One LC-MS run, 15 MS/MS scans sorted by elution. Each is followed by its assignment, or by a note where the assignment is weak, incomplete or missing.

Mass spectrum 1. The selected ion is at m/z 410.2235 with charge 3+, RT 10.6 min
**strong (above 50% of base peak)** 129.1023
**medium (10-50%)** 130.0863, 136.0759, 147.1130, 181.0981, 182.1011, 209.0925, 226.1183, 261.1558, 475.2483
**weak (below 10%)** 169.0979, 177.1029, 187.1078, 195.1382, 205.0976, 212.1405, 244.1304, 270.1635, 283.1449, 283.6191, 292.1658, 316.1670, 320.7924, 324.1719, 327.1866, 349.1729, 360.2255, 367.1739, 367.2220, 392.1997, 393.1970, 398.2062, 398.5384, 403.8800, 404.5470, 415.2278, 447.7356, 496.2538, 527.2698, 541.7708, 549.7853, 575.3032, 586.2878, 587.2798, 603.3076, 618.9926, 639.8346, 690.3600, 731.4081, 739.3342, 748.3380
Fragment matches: 129.1023 is y1-H2O, 130.0863 is y1-NH3, 136.0759 is imm Y, 147.1130 is y1, 169.0979 is b2-NH3, 244.1304 is y2-NH3, 261.1558 is y2, 316.1670 is b3-NH3, 360.2255 is y3, 403.8800 is p-NH3^3, 447.7356 is y7^2, 475.2483 is y4, 496.2538 is b4, 549.7853 is y9^2, 586.2878 is y5-NH3, 603.3076 is y5, 731.4081 is y6
Peptide call: KGFYKQDVNK isolated at M+2 (99%)
Calculated mass: 1225.6455 Da

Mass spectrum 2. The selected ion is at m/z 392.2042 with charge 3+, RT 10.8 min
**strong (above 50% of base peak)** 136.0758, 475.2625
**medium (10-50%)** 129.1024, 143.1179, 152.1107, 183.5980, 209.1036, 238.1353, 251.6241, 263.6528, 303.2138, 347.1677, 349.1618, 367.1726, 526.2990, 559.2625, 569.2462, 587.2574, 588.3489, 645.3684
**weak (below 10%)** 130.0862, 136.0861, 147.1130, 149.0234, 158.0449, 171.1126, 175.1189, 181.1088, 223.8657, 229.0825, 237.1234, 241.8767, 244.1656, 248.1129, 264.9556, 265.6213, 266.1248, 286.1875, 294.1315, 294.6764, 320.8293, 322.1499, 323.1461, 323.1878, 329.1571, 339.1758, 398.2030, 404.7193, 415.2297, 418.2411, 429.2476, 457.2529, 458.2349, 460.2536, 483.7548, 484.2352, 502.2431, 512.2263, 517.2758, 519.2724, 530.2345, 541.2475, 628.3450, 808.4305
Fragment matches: 129.1024 is y1-H2O, 130.0862 is y1-NH3, 136.0758 is imm Y, 143.1179 is int(GL-CO), 147.1130 is y1, 152.1107 is y2^2, 171.1126 is int(GL), 181.1088 is a2, 209.1036 is b2, 238.1353 is y4^2, 248.1129 is b3-H2O, 265.6213 is b5^2, 266.1248 is b3, 286.1875 is y2-NH3, 294.1315 is b6^2, 294.6764 is y5^2, 303.2138 is y2, 323.1878 is y6^2, 329.1571 is int(GDR), 339.1758 is a4, 349.1618 is b4-H2O, 367.1726 is b4, 404.7193 is y7^2, 418.2411 is y3, 457.2529 is y4-H2O, 458.2349 is y4-NH3, 475.2625 is y4, 483.7548 is y9^2, 502.2431 is a5, 512.2263 is b5-H2O, 519.2724 is y10^2, 530.2345 is b5, 559.2625 is a6, 569.2462 is b6-H2O, 587.2574 is b6, 588.3489 is y5, 628.3450 is y6-NH3, 645.3684 is y6, 808.4305 is y7
Peptide call: HAGTYGLGDRK (99%)
Calculated mass: 1173.5891 Da

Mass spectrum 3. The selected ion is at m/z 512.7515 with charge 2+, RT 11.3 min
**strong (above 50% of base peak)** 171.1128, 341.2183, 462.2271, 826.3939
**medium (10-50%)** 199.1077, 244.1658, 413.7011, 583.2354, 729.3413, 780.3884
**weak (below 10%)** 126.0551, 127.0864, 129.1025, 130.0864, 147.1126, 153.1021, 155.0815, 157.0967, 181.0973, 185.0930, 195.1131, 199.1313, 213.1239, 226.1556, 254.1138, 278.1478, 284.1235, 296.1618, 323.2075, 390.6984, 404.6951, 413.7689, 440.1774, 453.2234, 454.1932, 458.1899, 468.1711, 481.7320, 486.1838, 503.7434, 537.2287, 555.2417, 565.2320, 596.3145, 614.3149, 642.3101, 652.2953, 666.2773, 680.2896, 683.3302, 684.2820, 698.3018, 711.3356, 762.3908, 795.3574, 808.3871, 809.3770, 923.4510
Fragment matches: 129.1025 is y1-H2O, 130.0864 is y1-NH3, 147.1126 is y1, 171.1128 is a2, 181.0973 is b2-H2O, 195.1131 is int(PP), 199.1077 is b2, 226.1556 is y2-H2O, 244.1658 is y2, 278.1478 is b3-H2O, 284.1235 is int(GEP), 296.1618 is b3, 323.2075 is y3-H2O, 341.2183 is y3, 404.6951 is y8-H2O^2, 413.7011 is y8^2, 453.2234 is y9-H2O^2, 454.1932 is int(PPS(fo)SG), 462.2271 is y9^2, 486.1838 is int(PS(fo)SGE), 503.7434 is p-H2O^2, 537.2287 is b6-H2O, 555.2417 is b6, 583.2354 is int(PPS(fo)SGE), 614.3149 is y6, 666.2773 is b7-H2O, 684.2820 is b7, 711.3356 is y7-H2O, 729.3413 is y7, 808.3871 is y8-H2O, 826.3939 is y8, 923.4510 is y9
Peptide call: TPPS(fo)SGEPPK (60%); alternatively TPPSS(fo)GEPPK (30%)
Too few site-determining ions to place the modification firmly.

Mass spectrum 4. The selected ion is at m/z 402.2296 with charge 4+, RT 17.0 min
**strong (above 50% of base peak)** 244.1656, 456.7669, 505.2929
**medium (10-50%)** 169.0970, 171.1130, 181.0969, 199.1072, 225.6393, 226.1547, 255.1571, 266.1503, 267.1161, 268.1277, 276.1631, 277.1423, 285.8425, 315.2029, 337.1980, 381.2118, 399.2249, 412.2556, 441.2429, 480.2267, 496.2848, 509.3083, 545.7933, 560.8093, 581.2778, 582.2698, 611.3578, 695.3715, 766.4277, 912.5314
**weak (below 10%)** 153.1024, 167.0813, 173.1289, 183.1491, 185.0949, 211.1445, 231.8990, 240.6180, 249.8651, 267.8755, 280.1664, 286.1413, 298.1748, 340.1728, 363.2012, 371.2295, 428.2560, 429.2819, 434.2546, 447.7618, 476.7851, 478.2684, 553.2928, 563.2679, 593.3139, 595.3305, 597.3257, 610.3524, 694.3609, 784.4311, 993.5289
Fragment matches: 171.1130 is a2, 181.0969 is b2-H2O, 183.1491 is int(LP-CO), 199.1072 is b2, 211.1445 is int(LP), 268.1277 is b3-H2O, 280.1664 is int(PSL-H2O), 286.1413 is b3, 298.1748 is int(PSL), 315.2029 is y2-NH3, 337.1980 is y8^3, 371.2295 is a4, 381.2118 is b4-H2O, 399.2249 is b4, 412.2556 is y3-NH3, 429.2819 is y3, 447.7618 is y7-H2O^2, 456.7669 is y7^2, 478.2684 is b5-H2O, 505.2929 is y8^2, 597.3257 is b6, 912.5314 is y7
Peptide call: TPSLPTPPTREPK(cam)K (60%); alternatively TPSLPTPPTREPKK(cam) (5%); alternatively another sequence or form (35%)
Too few site-determining ions to place the modification firmly.

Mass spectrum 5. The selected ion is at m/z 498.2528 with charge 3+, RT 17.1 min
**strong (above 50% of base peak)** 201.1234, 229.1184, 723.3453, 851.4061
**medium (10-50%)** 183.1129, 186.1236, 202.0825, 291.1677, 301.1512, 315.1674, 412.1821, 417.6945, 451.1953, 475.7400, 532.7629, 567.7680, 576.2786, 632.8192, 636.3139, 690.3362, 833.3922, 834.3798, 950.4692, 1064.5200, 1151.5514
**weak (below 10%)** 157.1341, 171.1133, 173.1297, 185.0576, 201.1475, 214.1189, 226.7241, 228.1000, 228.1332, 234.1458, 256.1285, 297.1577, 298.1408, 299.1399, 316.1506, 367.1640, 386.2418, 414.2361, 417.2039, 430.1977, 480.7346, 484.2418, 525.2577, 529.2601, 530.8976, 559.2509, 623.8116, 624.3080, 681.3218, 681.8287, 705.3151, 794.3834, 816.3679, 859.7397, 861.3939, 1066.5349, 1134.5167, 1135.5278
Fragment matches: 186.1236 is int(NV-CO), 201.1234 is a2, 202.0825 is int(SN), 214.1189 is int(NV), 228.1332 is int(VQ), 229.1184 is b2, 234.1458 is y2, 291.1677 is y3, 297.1577 is int(LSN-H2O), 298.1408 is int(DLS-H2O), 301.1512 is int(SNV), 315.1674 is int(LSN), 316.1506 is int(DLS), 414.2361 is int(LSNV), 417.2039 is y7-H2O^2, 417.6945 is y7-NH3^2, 430.1977 is int(DLSN), 451.1953 is y4, 475.7400 is y8^2, 532.7629 is y9^2, 567.7680 is y10-NH3^2, 576.2786 is y10^2, 623.8116 is y11-H2O^2, 624.3080 is y11-NH3^2, 632.8192 is y11^2, 636.3139 is y5, 681.3218 is y12-H2O^2, 681.8287 is y12-NH3^2, 690.3362 is y12^2, 723.3453 is y6, 833.3922 is y7-H2O, 834.3798 is y7-NH3, 851.4061 is y7, 950.4692 is y8, 1064.5200 is y9, 1134.5167 is y10-NH3, 1135.5278 is y10-NH3 iso1, 1151.5514 is y10
Peptide call: LDLSNVQSK(cam)C(cam)GSK (90%)
Calculated mass: 1491.7351 Da

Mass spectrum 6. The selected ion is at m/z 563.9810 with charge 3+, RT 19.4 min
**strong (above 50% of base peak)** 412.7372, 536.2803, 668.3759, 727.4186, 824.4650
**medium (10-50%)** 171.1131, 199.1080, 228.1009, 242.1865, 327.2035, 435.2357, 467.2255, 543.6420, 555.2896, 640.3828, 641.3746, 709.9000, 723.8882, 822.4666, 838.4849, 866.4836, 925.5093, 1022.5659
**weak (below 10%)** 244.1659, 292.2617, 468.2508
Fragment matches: 171.1131 is int(TP-CO), 199.1080 is int(TP), 244.1659 is y2, 412.7372 is y7^2, 468.2508 is b4, 555.2896 is b5, 640.3828 is a6, 668.3759 is b6, 723.8882 is b13^2, 727.4186 is y6, 824.4650 is y7, 838.4849 is a8, 866.4836 is b8, 925.5093 is y8, 1022.5659 is y9
Peptide call: (+26)-SRTPSLPTPPTREPK (85%); alternatively another sequence or form (15%)
Calculated mass: 1688.9210 Da

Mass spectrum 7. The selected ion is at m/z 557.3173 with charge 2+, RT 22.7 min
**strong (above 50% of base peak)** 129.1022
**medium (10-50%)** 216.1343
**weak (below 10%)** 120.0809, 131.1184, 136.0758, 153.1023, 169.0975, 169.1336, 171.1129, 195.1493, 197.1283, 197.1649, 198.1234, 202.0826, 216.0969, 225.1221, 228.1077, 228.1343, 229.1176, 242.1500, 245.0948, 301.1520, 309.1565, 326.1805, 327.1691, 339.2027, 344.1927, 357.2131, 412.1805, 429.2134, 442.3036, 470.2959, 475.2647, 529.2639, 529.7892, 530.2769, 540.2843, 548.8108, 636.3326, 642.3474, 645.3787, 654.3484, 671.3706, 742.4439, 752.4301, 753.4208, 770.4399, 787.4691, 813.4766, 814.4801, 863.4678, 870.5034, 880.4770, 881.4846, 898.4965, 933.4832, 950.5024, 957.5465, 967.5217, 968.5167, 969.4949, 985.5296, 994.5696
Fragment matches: 129.1022 is y1-H2O, 198.1234 is y2-H2O, 216.1343 is y2, 301.1520 is int(SNV), 326.1805 is y3-H2O, 327.1691 is y3-NH3, 339.2027 is b3-H2O, 344.1927 is y3, 357.2131 is b3, 442.3036 is a4, 470.2959 is b4, 654.3484 is b6-NH3, 671.3706 is b6, 742.4439 is a7, 752.4301 is b7-H2O, 753.4208 is b7-NH3, 770.4399 is b7, 870.5034 is a8, 898.4965 is b8, 967.5217 is b9, 968.5167 is b9 iso1, 985.5296 is y9
Peptide call: KLDLSNVQS(-h2o)K (90%)
Calculated mass: 1112.6190 Da

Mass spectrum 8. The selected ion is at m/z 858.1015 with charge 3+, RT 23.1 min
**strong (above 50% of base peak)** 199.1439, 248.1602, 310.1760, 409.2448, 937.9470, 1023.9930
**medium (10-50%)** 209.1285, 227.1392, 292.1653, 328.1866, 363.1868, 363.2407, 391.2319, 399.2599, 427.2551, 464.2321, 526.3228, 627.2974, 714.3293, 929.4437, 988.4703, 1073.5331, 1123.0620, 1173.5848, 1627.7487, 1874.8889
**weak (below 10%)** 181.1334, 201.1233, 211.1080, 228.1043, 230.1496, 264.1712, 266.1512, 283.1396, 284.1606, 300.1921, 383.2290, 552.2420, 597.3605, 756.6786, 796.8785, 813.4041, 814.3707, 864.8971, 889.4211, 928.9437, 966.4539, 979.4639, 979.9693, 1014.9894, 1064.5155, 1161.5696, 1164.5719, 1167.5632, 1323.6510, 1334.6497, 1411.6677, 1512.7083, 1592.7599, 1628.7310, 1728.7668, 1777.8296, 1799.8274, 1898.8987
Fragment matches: 199.1439 is a2, 201.1233 is int(TV), 209.1285 is b2-H2O, 227.1392 is b2, 230.1496 is y2-H2O, 248.1602 is y2, 283.1396 is int(PGQ), 300.1921 is a3, 310.1760 is b3-H2O, 328.1866 is b3, 363.1868 is y3, 399.2599 is a4, 409.2448 is b4-H2O, 427.2551 is b4, 464.2321 is y4, 526.3228 is b5, 552.2420 is int(PGQGPD), 597.3605 is b6, 627.2974 is y5, 714.3293 is y6, 796.8785 is y14^2, 813.4041 is y7, 889.4211 is y16^2, 928.9437 is y17-H2O^2, 929.4437 is y17-H2O^2 iso1, 937.9470 is y17^2, 979.4639 is y18-H2O^2, 979.9693 is y18-H2O^2 iso1, 988.4703 is y18^2, 1014.9894 is y19-H2O^2, 1023.9930 is y19^2, 1064.5155 is y20-H2O^2, 1073.5331 is y20^2, 1123.0620 is y21^2, 1164.5719 is y22-H2O^2, 1167.5632 is y10, 1173.5848 is y22^2, 1323.6510 is y11, 1592.7599 is y14, 1777.8296 is y16, 1874.8889 is y17
Peptide call: (+26)-VTTVVATPGQGPDRPQEVSYTDTK (90%)
Calculated mass: 2571.2817 Da

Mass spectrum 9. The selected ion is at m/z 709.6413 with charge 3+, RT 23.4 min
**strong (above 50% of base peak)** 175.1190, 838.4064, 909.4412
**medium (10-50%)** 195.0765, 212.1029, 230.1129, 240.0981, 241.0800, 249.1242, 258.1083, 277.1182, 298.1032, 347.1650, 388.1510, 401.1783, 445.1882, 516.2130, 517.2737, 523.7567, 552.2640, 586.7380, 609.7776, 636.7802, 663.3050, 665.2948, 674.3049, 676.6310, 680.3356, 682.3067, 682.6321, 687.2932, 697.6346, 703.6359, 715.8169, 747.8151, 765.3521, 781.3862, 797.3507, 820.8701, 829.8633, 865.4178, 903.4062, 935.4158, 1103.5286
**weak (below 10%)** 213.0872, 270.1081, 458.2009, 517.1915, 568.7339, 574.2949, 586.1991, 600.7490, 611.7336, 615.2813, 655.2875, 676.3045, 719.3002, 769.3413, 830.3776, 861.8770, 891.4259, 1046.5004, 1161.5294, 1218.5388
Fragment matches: 175.1190 is y1, 230.1129 is a2, 240.0981 is b2-H2O, 241.0800 is b2-NH3, 249.1242 is int(EF-CO), 258.1083 is b2, 277.1182 is int(EF), 347.1650 is y3, 388.1510 is b3-NH3, 516.2130 is b4-H2O, 517.1915 is b4-NH3, 517.2737 is y5, 523.7567 is y10^2, 609.7776 is y11^2, 615.2813 is b5-H2O, 663.3050 is y6-NH3, 665.2948 is y12-H2O^2, 674.3049 is y12^2, 680.3356 is y6, 703.6359 is p-H2O^3, 715.8169 is y13-CH4SO^2, 747.8151 is y13^2, 765.3521 is y14-CH4SO^2, 781.3862 is y7, 797.3507 is y14^2, 838.4064 is y8, 861.8770 is y15^2, 891.4259 is y9-H2O, 903.4062 is y16-CH4SO^2, 909.4412 is y9, 935.4158 is y16^2, 1046.5004 is y10, 1218.5388 is y11
Peptide call: QEFEVM(ox)ED(cam)HAGTYGLGDR (40%); alternatively QEFEVM(ox)EDH(cam)AGTYGLGDR (25%); alternatively QEFEVM(ox)E(cam)DHAGTYGLGDR (10%); alternatively another sequence or form (25%)
Too few site-determining ions to place the modification firmly.

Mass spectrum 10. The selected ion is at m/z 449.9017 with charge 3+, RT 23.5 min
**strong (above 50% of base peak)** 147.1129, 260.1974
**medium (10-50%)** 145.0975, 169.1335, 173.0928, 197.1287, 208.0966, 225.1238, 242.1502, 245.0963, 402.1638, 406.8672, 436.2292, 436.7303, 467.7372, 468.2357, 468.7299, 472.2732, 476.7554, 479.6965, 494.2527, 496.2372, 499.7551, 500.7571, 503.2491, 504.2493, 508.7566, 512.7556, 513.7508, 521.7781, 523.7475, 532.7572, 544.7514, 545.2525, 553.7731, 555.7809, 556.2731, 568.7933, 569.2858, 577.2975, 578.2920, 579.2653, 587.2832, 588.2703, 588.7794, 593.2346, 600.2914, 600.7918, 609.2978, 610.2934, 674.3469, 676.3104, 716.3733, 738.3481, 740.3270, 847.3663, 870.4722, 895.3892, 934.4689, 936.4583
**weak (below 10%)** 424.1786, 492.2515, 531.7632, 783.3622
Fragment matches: 147.1129 is y1, 225.1238 is b2-NH3, 242.1502 is b2, 260.1974 is y2, 467.7372 is y8^2, 468.2357 is y8^2 iso1, 494.2527 is y4, 577.2975 is y5-CH4SO, 609.2978 is y11-NH3^2, 674.3469 is p^2, 738.3481 is y6, 870.4722 is y8-CH4SO, 934.4689 is y8
Peptide call: LQTAPVPM(ox)PDLK plus a sodium ion in place of a proton (+21.982 Da), site not determined (85%); alternatively another sequence or form (15%)

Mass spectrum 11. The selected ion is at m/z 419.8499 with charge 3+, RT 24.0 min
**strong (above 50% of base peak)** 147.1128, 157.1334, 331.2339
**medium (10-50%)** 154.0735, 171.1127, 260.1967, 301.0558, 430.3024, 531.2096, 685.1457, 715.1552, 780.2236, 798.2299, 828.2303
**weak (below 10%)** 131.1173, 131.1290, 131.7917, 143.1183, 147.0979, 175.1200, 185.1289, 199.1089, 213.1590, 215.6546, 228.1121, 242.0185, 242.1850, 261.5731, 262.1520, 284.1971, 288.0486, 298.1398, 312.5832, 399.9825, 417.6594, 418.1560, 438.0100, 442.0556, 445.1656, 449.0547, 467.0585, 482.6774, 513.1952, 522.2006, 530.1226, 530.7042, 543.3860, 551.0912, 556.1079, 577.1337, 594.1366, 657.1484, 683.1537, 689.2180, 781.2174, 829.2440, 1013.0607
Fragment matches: 143.1183 is int(VA-CO), 147.1128 is y1, 157.1334 is int(AI-CO), 171.1127 is int(VA), 185.1289 is int(AI), 213.1590 is int(LV), 215.6546 is y4^2, 242.1850 is y2-H2O, 260.1967 is y2, 284.1971 is int(LVA), 331.2339 is y3, 430.3024 is y4, 442.0556 is b3, 543.3860 is y5, 715.1552 is b6
Peptide call: LC(cam)DSGELVAIK and an iron(III) ion in place of three protons (+52.911 Da), position not fixed by the fragments (90%)

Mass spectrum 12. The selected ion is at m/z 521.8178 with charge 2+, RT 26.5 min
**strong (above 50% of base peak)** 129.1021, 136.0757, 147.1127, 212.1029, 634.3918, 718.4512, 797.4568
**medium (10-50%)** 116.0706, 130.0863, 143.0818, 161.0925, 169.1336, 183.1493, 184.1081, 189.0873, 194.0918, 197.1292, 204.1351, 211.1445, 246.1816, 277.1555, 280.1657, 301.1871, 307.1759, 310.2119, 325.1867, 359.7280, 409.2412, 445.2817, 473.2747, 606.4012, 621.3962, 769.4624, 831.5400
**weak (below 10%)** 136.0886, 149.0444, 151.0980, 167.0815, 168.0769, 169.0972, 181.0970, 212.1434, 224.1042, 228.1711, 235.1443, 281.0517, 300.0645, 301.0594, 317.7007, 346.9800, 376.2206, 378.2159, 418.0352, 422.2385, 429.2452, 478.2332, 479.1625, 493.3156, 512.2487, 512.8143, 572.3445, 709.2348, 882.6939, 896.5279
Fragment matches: 129.1021 is y1-H2O, 130.0863 is y1-NH3, 136.0757 is imm Y, 147.1127 is y1, 169.1336 is int(T(-h2o)L-CO), 183.1493 is int(LP-CO), 184.1081 is a2, 194.0918 is b2-H2O, 197.1292 is int(T(-h2o)L), 211.1445 is int(LP), 212.1029 is b2, 228.1711 is y2-H2O, 246.1816 is y2, 277.1555 is int(IY), 307.1759 is b3-H2O, 310.2119 is int(LPV), 325.1867 is b3, 359.7280 is y6^2, 376.2206 is int(VIY), 409.2412 is y3, 422.2385 is b4, 473.2747 is int(PVIY), 512.8143 is p-H2O^2, 572.3445 is int(PVIYV), 606.4012 is a6, 621.3962 is y5, 634.3918 is b6, 718.4512 is y6, 769.4624 is a7, 797.4568 is b7, 831.5400 is y7, 896.5279 is b8
Peptide call: QT(-h2o)LPVIYVK (85%); alternatively another sequence or form (15%)
Calculated mass: 1041.6223 Da

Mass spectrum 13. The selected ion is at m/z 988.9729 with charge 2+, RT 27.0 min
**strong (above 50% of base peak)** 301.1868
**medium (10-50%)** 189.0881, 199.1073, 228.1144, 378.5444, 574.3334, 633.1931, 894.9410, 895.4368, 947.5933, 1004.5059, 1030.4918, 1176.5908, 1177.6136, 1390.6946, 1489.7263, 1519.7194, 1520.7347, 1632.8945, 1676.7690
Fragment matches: 189.0881 is b2, 199.1073 is int(TP), 301.1868 is y3, 894.9410 is y18^2, 895.4368 is y18^2 iso1, 1004.5059 is y10, 1176.5908 is y12, 1390.6946 is y14, 1519.7194 is y15, 1520.7347 is y15 iso1, 1676.7690 is b17
Peptide call: STPTAEDVTAPLVDEGAPGK, carrying a sodium ion in place of a proton (+21.982 Da) at an undetermined site (40%); alternatively another sequence or form (60%)

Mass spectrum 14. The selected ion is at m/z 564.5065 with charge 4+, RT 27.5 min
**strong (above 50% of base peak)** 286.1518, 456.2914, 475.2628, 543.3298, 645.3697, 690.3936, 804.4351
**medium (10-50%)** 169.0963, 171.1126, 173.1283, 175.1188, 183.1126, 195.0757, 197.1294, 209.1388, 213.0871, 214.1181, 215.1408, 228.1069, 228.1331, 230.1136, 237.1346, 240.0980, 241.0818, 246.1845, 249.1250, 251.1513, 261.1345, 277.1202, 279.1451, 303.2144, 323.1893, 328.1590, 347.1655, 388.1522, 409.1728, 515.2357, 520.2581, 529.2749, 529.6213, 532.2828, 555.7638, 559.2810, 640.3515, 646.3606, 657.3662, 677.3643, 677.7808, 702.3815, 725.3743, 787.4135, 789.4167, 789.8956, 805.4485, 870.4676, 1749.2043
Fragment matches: 228.1331 is int(GLG), 230.1136 is a2, 240.0980 is b2-H2O, 241.0818 is b2-NH3, 303.2144 is y2, 323.1893 is y5^2, 388.1522 is b3-NH3, 475.2628 is y3, 532.2828 is y4, 645.3697 is y5, 702.3815 is y6
Peptide call: QEFEVM(ox)EDHAGTYGLGD(cam)RK (15%); alternatively QEFEVM(ox)ED(cam)HAGTYGLGDRK (5%); alternatively QEFEVM(ox)EDH(cam)AGTYGLGDRK (5%); alternatively another sequence or form (75%)
Too few site-determining ions to place the modification firmly.

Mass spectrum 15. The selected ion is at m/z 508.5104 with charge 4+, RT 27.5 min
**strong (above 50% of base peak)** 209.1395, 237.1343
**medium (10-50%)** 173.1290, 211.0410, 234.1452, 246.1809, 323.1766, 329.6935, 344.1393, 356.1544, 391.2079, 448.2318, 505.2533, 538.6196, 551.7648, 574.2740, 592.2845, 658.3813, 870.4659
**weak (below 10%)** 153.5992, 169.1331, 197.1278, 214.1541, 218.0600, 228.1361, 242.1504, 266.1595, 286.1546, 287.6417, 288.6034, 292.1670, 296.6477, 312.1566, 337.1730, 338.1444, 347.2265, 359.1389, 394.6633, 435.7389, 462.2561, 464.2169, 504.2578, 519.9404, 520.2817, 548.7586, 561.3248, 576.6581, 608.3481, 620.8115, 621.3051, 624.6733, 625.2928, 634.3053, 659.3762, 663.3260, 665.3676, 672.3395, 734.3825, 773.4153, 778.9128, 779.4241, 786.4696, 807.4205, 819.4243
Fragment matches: 218.0600 is b2, 246.1809 is y2, 435.7389 is y9^2, 504.2578 is p-NH3^4, 538.6196 is y15^3, 620.8115 is b11-H2O^2, 621.3051 is b11-NH3^2, 659.3762 is y6, 665.3676 is y12^2, 773.4153 is y8, 778.9128 is y14^2, 807.4205 is y15^2, 870.4659 is y9
Peptide call: C(cam)GSLGNIH(cam)HKPGGGQVEVK (15%); alternatively C(cam)GSLGNIHH(cam)KPGGGQVEVK (15%); alternatively C(cam)GSLGNIHHK(cam)PGGGQVEVK (10%); alternatively another sequence or form (60%)
Too few site-determining ions to place the modification firmly.

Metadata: Source organism: Homo sapiens. In vitro kinase reaction (2.5 h, 30 °C); SDS-PAGE band excised, reduced, alkylated, in-gel trypsin digest; nano C18 LC (30 min gradient) on Orbitrap Exploris 480, DDA with HCD; phosphosite search with Proteome Discoverer. The sample: treatment: GSK3 beta kinase. Digestion was done with trypsin. Spectra from Orbitrap Exploris 480, fragmentation method HCD.